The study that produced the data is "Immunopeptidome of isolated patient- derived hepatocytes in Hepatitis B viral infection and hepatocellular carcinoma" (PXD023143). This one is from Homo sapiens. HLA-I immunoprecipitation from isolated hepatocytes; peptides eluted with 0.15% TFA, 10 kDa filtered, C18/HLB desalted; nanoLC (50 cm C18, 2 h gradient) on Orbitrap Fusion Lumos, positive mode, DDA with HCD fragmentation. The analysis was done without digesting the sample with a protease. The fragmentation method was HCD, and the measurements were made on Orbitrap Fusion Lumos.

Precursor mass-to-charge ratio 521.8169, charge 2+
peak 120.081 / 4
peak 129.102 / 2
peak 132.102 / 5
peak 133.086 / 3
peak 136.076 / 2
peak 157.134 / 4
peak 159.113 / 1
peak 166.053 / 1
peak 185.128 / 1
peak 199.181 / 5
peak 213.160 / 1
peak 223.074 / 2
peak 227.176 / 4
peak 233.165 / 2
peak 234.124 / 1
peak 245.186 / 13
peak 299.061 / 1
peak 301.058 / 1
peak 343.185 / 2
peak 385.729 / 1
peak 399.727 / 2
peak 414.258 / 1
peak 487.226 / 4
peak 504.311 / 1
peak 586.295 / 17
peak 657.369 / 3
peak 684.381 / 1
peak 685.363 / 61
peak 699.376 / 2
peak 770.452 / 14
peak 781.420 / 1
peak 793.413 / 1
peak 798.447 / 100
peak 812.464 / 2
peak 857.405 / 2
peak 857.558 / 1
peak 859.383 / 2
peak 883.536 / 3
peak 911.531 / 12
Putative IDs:
1. NRTDVVLIL (prob. 99%)
Modified residues: none | Monoisotopic mass: 1041.6182 Da | Organism: Homo sapiens | Observed mass: 1041.619 Da
Ions assigned:
* 132.102 = y1
* 213.160 = int. VL
* 227.176 = y2-H2O
* 245.186 = y2
* 343.185 = b6++
* 399.727 = b7++
* 487.226 = b4
* 586.295 = b5
* 657.369 = a6
* 685.363 = b6
* 770.452 = a7
* 781.420 = b7-NH3
* 798.447 = b7
* 883.536 = a8
* 911.531 = b8